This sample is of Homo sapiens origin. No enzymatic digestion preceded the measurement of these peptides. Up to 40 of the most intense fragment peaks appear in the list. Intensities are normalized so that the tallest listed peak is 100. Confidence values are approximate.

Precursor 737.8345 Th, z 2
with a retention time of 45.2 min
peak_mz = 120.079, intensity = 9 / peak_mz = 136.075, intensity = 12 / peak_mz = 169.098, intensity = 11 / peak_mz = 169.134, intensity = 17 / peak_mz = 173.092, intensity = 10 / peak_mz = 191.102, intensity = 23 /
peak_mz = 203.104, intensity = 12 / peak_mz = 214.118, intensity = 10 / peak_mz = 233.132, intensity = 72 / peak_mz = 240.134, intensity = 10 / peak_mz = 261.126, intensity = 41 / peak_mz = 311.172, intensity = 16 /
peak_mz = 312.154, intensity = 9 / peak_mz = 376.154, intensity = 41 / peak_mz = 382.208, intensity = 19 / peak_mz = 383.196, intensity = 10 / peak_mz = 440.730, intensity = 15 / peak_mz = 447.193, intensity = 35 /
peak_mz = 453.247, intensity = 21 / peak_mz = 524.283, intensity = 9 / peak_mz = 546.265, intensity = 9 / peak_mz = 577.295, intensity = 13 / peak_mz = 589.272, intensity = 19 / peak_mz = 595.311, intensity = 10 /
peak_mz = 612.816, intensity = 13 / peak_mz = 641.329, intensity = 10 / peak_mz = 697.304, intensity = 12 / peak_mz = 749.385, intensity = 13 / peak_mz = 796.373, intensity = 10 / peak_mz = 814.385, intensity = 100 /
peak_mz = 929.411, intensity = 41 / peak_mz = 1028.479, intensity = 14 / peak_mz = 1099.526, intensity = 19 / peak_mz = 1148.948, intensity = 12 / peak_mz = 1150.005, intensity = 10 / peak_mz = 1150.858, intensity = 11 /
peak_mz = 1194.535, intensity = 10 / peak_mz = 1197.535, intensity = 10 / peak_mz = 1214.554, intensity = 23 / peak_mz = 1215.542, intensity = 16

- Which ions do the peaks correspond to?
  136.075 is Imm-Y, 233.132 is a2, 261.126 is b2, 312.154 is b3-64, 376.154 is b3, 383.196 is b4-64, 447.193 is b4, 546.265 is b5, 589.272 is y5, 697.304 is internal-PQHNGY, 814.385 is y7, 929.411 is y8, 1028.479 is y9, 1099.526 is y10, 1194.535 is b11, 1197.535 is y11-17, 1214.554 is y11

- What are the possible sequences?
  M[Oxidation]LDAVDPQHNGYV
Est. probability: 0.99
Lower-ranked matches: none found

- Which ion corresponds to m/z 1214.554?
  The identity of the m/z 1214.554 peak is y11: the last 11 residues (DAVDPQHNGYV), charge 1+.

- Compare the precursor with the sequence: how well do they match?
  The error is -0.9 ppm relative to the theoretical m/z of 737.8352.

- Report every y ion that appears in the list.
  y5, y7, y8, y9, y10 and y11.

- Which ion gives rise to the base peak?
  m/z 814.385 is labelled y7, which refers to the last 7 residues (PQHNGYV), charge 1+.